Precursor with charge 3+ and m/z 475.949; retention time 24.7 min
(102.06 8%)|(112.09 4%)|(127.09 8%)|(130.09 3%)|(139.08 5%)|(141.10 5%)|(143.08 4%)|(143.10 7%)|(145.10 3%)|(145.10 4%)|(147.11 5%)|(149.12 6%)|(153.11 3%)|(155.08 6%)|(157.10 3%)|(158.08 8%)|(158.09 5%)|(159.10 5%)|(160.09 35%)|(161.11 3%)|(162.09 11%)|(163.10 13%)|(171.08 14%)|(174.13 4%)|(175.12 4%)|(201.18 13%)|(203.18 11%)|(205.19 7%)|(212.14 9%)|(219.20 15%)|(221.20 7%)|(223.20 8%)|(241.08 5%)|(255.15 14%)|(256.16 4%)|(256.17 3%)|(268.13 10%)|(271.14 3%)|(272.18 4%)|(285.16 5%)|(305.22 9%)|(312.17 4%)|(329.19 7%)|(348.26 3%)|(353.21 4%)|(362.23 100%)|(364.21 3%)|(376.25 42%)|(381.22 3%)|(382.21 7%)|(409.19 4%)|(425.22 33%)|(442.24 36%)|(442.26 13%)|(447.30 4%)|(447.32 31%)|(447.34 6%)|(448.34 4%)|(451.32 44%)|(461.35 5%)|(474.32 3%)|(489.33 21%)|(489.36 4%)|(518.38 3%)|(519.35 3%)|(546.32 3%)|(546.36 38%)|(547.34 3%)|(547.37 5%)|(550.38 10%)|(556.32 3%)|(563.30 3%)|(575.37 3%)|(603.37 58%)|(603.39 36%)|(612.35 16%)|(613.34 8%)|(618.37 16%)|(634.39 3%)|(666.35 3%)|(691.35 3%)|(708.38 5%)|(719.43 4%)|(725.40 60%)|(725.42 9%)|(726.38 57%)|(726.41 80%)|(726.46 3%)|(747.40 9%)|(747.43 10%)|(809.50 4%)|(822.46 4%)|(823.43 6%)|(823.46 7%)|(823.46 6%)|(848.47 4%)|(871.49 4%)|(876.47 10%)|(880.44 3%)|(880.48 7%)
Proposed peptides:
1) (itraq8)-ALEEEVK(itraq8)	very likely, 90%
PTMs: an iTRAQ 8-plex tag on the N-terminus and an iTRAQ 8-plex tag on K7
Explained intensity: 13%
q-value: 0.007
From protein: Rho GTPase activating protein 25 (ARHGAP25, A0ABI7XC87)
Location: 627-633
Precursor neutral mass: 1424.825 Da
Fragment assignments:
y1 451.32
y2 550.38
b1 376.25
b2 489.33
b3 618.37
b4 747.43
b5 876.47
a5 848.47

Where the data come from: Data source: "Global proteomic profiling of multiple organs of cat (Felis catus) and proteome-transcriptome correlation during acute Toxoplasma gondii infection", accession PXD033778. The sample was sourced from Felis catus. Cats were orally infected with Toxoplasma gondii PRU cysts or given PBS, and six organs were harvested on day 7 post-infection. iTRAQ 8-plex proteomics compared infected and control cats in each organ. Proteolysis: trypsin. The instrument in this experiment was TripleTOF 5600.